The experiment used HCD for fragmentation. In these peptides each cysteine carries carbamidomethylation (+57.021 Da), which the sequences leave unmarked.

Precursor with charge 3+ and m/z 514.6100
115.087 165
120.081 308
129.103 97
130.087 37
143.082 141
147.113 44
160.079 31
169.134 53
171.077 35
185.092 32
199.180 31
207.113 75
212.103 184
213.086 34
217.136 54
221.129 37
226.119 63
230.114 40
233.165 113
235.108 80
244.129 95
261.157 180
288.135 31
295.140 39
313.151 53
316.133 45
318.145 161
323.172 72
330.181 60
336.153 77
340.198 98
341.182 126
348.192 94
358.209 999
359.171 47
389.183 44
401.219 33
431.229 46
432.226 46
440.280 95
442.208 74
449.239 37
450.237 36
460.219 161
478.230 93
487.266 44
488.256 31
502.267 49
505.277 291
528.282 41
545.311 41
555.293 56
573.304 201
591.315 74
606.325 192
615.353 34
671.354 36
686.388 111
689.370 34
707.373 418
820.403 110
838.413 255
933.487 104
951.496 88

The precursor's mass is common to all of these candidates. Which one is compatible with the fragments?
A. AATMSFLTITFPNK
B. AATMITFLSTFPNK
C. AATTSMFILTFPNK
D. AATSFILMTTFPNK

D
Matches (b and y ions) = 7 for A, 8 for B, 7 for C and 12 for D.

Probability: 90%
Peak labels:
| m/z | ion |
|---|---|
| 147.113 | y1 +K |
| 261.157 | y2 +N |
| 358.209 | y3 +P |
| 505.277 | y4 +F |
| 606.325 | y5 +T |
| 707.373 | y6 +T |
| 838.413 | y7 +M |
| 951.496 | y8 +L |
| 143.082 | b2 +AA |
| 244.129 | b3 +T |
| 478.230 | b5 +SF |
| 591.315 | b6 +I |
| 129.103 | y1-H2O |
| 130.087 | y1-NH3 |
| 340.198 | y3-H2O |
| 341.182 | y3-NH3 |
| 487.266 | y4-H2O |
| 820.403 | y7-H2O |
| 933.487 | y8-H2O |
| 226.119 | b3-H2O |
| 313.151 | b4-H2O |
| 460.219 | b5-H2O |
| 573.304 | b6-H2O |
| 686.388 | b7-H2O |
| 115.087 | a2 |
| 450.237 | a5 |
| 207.113 | int(SF-CO) |
| 212.103 | int(PN) |
| 235.108 | int(SF) |
| 318.145 | int(TSF-H2O) |
| 330.181 | int(SFI-H2O) |
| 336.153 | int(TSF) |
| 348.192 | int(SFI) |
| 359.171 | int(FPN) |
| 449.239 | int(TSFI) |
| 120.081 | F immonium |